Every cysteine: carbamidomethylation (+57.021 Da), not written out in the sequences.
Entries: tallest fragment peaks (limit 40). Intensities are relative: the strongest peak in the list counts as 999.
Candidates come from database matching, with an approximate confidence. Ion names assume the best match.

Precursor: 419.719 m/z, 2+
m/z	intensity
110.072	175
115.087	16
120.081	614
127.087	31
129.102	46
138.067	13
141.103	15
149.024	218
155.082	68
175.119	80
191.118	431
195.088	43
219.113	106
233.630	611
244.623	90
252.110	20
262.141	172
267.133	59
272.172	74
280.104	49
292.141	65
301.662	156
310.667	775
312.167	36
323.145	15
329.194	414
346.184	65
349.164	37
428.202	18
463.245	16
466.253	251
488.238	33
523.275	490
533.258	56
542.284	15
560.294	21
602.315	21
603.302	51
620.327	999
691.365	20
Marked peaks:
mz,ion
175.12,y_1
272.17,y_2
329.19,y_3
466.25,y_4
233.63,y_4^2+
523.28,y_5
262.14,y_5^2+
620.33,y_6
310.67,y_6^2+
691.37,y_7
346.18,y_7^2+
219.11,b_2
312.17,y_3-NH3
603.30,y_6-NH3
191.12,a_2
127.09,internal PG-CO
155.08,internal PG
195.09,internal GH
252.11,internal GHG
292.14,internal PGH
349.16,internal PGHG
110.07,imm. H
120.08,imm. F
ID: FAPGHGPR
Estimated confidence: 0.99
PTMs: none | Formula: C38H55N13O9 | Explained intensity: 87% | Bonds covered: 7 of 7 | Protein match: Transmembrane protein 160 (TMEM160, Q9NX00) | Location: 37-44 | Organism: Homo sapiens | Stretches of unproven order: none

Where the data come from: The biological material was derived from Homo sapiens. Peptides were fragmented with HCD.